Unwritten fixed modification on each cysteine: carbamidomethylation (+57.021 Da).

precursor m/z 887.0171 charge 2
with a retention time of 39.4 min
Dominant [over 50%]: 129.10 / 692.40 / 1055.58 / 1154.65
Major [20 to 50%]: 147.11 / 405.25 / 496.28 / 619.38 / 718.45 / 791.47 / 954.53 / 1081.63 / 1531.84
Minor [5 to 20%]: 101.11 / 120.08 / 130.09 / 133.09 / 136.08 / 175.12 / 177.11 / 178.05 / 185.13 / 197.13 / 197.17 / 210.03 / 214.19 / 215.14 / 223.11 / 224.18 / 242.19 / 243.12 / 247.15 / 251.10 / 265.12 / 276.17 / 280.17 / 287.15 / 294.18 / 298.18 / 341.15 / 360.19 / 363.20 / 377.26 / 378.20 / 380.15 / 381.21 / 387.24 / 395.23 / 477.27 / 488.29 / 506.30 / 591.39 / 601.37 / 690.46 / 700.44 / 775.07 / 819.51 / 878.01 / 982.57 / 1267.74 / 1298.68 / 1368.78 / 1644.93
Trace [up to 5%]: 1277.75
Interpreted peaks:
147.11  y1 +K
294.18  y2 +F
395.23  y3 +T
496.28  y4 +T
692.40  y6 +PV
791.47  y7 +V
954.53  y8 +Y
1055.58  y9 +T
1154.65  y10 +V
1267.74  y11 +L
1368.78  y12 +T
1531.84  y13 +Y
1644.93  y14 +L
242.19  b2 +KL
405.25  b3 +Y
506.30  b4 +T
619.38  b5 +L
718.45  b6 +V
819.51  b7 +T
982.57  b8 +Y
1081.63  b9 +V
1277.75  b11 +PV
129.10  y1-H2O
130.09  y1-NH3
276.17  y2-H2O
378.20  y3-NH3
224.18  b2-H2O
387.24  b3-H2O
488.29  b4-H2O
601.37  b5-H2O
700.44  b6-H2O
101.11  a1
214.19  a2
377.26  a3
591.39  a5
690.46  a6
878.01  p-H2O 2+
197.13  VP internal
215.14  TL internal
265.12  YT internal
280.17  PVT-H2O internal
298.18  PVT internal
360.19  YVP internal
477.27  YTLV internal
120.08  imm. F
136.08  imm. Y
Candidate: KLYTLVTYVPVTTFK
Certainty: very high, 99%
PTMs: none
Error: +4.1 ppm
Matched intensity: 85%
Bond coverage: 13 of 14
Protein's organism: Homo sapiens
Neutral mass: 1772.020 Da

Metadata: The sample was sourced from Homo sapiens. Sample details: strain: HUVEC; material: endothelial cell lysate immunoprecipitate; treatment: untreated; time: 0 min; method: nanoLC-MS/MS Q Exactive, label-free DDA. Fragmentation: HCD.